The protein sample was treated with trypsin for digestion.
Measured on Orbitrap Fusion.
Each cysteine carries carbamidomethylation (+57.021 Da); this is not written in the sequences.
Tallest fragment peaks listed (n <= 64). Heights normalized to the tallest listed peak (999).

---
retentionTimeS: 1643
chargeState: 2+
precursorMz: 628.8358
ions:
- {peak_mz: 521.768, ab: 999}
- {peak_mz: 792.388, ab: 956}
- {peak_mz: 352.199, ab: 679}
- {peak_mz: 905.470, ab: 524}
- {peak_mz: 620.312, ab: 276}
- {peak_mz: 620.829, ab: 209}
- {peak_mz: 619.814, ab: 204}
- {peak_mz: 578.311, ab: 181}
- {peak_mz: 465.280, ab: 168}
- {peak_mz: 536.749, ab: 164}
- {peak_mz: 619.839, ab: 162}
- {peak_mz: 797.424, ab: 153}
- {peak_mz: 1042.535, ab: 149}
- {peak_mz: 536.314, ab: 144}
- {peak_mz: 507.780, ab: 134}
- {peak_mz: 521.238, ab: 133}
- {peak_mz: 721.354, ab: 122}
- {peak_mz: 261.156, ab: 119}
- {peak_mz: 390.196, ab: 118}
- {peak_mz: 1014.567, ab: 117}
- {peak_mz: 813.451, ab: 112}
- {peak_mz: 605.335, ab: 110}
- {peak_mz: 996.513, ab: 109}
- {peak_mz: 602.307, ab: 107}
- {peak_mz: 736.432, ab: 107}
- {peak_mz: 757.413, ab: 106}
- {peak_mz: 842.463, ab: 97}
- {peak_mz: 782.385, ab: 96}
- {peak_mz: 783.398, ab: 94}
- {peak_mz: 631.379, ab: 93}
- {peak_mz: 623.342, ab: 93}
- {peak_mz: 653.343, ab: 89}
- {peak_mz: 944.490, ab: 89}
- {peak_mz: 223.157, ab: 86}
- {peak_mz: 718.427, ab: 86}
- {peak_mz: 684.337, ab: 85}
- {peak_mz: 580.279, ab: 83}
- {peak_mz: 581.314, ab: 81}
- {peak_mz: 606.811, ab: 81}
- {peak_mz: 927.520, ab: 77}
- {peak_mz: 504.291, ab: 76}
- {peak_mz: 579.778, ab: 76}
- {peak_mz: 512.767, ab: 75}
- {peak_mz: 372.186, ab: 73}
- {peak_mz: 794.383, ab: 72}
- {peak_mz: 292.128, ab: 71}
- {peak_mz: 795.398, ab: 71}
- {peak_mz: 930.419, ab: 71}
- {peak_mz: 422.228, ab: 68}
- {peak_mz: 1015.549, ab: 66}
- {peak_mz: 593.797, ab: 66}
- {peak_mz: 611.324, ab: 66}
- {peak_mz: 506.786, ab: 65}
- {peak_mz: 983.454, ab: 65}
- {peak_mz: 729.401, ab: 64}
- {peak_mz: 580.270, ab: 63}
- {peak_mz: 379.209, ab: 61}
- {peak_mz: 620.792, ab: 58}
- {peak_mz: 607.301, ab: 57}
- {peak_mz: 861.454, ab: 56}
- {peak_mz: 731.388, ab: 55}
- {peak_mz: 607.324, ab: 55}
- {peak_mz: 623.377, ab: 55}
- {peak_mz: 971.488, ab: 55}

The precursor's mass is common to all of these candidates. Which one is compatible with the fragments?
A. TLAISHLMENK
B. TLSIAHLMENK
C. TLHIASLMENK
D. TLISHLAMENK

Pick C, TLHIASLMENK. Ion types: b and y; matched: 10 for A, 9 for B, 15 for C and 8 for D.

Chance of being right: 0.99
Assignments: y(9)^2 (521.768) | y(7) (792.388) | b(3) (352.199) | y(8) (905.470) | p-17^2 (620.312) | y(10)^2 (578.311) | b(4) (465.280) | y(9) (1042.535) | b(5) (536.314) | y(4) (521.238) | y(6) (721.354) | y(2) (261.156) | y(3) (390.196) | b(6)-18 (605.335) | b(9) (996.513) | b(7) (736.432) | b(6) (623.342) | b(7)-18 (718.427) | y(9)-18^2 (512.767) | y(3)-18 (372.186)